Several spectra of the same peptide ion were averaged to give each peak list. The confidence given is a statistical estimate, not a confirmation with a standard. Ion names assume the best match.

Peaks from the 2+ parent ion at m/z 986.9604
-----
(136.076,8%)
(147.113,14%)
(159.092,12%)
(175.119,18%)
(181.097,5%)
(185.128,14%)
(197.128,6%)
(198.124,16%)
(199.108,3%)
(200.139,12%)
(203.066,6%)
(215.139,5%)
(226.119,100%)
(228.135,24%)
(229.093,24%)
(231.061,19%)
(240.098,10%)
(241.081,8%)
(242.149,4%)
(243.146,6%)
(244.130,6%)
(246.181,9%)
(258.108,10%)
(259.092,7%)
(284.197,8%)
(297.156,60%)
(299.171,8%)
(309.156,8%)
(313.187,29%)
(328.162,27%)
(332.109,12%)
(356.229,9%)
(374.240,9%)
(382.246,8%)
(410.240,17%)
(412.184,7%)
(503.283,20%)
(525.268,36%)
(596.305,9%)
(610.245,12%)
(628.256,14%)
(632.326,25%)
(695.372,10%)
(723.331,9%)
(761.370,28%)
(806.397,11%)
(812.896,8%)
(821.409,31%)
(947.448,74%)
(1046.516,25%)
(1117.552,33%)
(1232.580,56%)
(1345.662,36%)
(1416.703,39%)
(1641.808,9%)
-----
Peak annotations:
| m/z | ion |
|---|---|
| 147.113 | y1 +K |
| 246.181 | y2 +V |
| 374.240 | y3 +Q |
| 503.283 | y4 +E |
| 632.326 | y5 +E |
| 761.370 | y6 +E |
| 947.448 | y7 +W |
| 1046.516 | y8 +V |
| 1117.552 | y9 +A |
| 1232.580 | y10 +D |
| 1345.662 | y11 +L |
| 1416.703 | y12 +A |
| 1641.808 | y14 +PQ |
| 821.409 | y14(2+) |
| 231.061 | b2 +DD |
| 332.109 | b3 +T |
| 628.256 | b6 +PQA |
| 356.229 | y3-H2O |
| 812.896 | y14-NH3(2+) |
| 610.245 | b6-H2O |
| 723.331 | b7-H2O |
| 203.066 | a2 |
| 181.097 | internal TP-H2O |
| 185.128 | internal AL |
| 198.124 | internal PQ-CO |
| 199.108 | internal TP |
| 200.139 | internal QV-CO |
| 226.119 | internal PQ |
| 228.135 | internal QV |
| 240.098 | internal EQ-H2O |
| 241.081 | internal EE-H2O |
| 258.108 | internal EQ |
| 259.092 | internal EE |
| 297.156 | internal PQA |
| 313.187 | internal QAL |
| 410.240 | internal PQAL |
| 525.268 | internal PQALD |
| 596.305 | internal PQALDA |
| 159.092 | immonium W |
Top candidate: DDTPQALDAVWEEEQVK (firm)
Chemical formula: C85H129N21O33; Theoretical neutral mass: 1971.9062 Da; Taxon: Escherichia coli; Residues the ladder does not order: P4-Q5

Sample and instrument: Source species: Escherichia coli. MS2 fragmentation method: HCD.